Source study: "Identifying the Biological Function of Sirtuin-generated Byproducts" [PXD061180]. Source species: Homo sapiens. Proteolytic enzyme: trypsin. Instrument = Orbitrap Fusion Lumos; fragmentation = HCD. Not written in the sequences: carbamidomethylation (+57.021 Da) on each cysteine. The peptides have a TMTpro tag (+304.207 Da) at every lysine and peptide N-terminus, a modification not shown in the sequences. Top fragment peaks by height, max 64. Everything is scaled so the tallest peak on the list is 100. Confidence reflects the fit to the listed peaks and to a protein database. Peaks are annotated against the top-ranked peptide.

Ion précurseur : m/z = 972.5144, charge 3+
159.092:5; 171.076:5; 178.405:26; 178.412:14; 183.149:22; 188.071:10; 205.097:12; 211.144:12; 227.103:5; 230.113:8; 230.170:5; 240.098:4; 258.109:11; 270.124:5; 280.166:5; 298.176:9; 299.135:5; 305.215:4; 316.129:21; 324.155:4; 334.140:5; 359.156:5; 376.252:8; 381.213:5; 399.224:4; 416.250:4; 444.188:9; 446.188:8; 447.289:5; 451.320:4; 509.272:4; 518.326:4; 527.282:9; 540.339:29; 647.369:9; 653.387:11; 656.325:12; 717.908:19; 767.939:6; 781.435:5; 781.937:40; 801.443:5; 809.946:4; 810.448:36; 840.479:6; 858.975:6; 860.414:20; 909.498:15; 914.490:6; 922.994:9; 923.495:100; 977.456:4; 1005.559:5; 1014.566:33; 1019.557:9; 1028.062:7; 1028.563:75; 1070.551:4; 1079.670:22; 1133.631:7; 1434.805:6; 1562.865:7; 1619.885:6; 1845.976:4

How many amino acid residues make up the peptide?
It has 21 residues.

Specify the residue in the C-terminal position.
The residue is tryptophan (W).

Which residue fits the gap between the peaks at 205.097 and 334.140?
Spacing 129.043 -> glutamate (E), residue mass 129.043.

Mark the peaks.
923.495 = b12++, 1028.563 = b14++, 781.937 = b9++, 810.448 = b10++, 540.339 = b5++, 183.149 = internal PL-CO, 1079.670 = b5, 316.129 = y2-H2O, 860.414 = y7, 717.908 = b8++, 211.144 = internal PL, 656.325 = internal PISTQE, 205.097 = y1, 653.387 = b7++, 258.109 = internal EQ, 444.188 = y3-H2O, 298.176 = internal PIS, 1019.557 = b14-H2O++, 647.369 = b4, 527.282 = internal PISTQ, 446.188 = internal STQE, 376.252 = b1, 230.113 = internal TQ, 1133.631 = b16++, 1562.865 = b9, 1619.885 = b10, 914.490 = b12-H2O++, 1434.805 = b8, 858.975 = b11++, 280.166 = internal PIS-H2O, 447.289 = b2, 359.156 = internal TQE, 227.103 = internal PE, 801.443 = b10-H2O++, 334.140 = y2, 159.092 = W immonium, 324.155 = internal PEP, 305.215 = intact tag, 1845.976 = b12, 399.224 = internal PIST, 518.326 = b3, 1070.551 = y9, 240.098 = internal EQ-H2O

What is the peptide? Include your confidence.
AAAEKPEEQGPEPLPISTQEW - 99%

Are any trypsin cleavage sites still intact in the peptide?
Zero missed sites.

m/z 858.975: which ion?
m/z 858.975 represents b11++, namely the first 11 residues (AAAEKPEEQGP), charge 2+.

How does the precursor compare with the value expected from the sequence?
Theoretical m/z 972.5143; mass error +0.1 ppm.